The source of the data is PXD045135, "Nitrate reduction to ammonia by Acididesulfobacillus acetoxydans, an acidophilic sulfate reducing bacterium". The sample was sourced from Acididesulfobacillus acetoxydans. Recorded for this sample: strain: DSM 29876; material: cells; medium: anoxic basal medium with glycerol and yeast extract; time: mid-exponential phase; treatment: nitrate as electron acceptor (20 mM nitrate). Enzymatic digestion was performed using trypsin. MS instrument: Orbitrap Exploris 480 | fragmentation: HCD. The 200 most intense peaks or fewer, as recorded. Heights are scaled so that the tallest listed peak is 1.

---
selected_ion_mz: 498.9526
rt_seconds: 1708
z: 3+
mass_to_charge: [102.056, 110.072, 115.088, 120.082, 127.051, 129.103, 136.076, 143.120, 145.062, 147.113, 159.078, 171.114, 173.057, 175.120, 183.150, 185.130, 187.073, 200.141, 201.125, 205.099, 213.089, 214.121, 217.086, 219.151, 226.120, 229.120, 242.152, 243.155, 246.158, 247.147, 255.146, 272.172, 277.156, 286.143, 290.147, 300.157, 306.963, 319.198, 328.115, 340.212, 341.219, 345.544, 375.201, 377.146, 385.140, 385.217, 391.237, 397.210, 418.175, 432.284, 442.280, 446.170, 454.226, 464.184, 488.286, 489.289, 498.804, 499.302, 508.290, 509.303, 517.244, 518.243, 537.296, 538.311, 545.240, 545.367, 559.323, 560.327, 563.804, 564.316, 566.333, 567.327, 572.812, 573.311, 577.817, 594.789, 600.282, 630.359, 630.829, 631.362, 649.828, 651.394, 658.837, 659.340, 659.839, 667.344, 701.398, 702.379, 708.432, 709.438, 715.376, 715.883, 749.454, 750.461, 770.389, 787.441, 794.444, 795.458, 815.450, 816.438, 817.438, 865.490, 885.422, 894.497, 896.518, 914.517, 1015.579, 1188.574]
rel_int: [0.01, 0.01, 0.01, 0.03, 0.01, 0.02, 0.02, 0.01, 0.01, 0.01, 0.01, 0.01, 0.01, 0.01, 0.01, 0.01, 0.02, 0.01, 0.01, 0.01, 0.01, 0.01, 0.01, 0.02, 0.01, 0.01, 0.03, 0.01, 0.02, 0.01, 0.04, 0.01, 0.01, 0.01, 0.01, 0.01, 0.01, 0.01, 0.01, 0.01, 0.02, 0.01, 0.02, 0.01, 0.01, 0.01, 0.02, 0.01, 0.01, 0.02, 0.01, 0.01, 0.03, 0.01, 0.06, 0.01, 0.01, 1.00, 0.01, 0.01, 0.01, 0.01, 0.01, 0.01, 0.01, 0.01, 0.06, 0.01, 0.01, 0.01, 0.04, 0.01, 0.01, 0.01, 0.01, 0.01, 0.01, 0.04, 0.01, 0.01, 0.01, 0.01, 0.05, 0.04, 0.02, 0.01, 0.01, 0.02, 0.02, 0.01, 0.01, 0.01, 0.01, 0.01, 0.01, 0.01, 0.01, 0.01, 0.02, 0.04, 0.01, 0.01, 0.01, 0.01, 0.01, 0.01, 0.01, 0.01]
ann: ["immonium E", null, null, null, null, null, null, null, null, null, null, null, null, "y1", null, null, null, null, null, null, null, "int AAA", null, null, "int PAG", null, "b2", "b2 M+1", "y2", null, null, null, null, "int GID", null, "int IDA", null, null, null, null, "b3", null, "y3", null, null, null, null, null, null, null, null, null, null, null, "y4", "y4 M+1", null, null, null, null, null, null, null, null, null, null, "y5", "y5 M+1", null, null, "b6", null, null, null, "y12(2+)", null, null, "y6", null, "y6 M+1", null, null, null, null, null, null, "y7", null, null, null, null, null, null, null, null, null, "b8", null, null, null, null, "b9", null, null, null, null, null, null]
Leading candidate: IQVPAGIDAAALEAR
Confidence: 0.99
Elemental formula: C65H111N19O21 | Theoretical neutral mass: 1493.8202 Da | Precursor mass error: +10.5 ppm | Matched intensity: 17% | From protein: Leucine--tRNA ligase (leuS, A0A8S0VVF4) | Position in protein: 810-824 | Organism: Acididesulfobacillus acetoxydans
Further peaks fit a co-eluting peptide: KYVPLGEYLLTAK, charge 3, m/z 498.96; its peaks: 147.113 (y1), 319.198 (y3), 391.237 (b3), 432.284 (y4), 545.367 (y5), 708.432 (y6), 787.441 (b7), 894.497 (y8)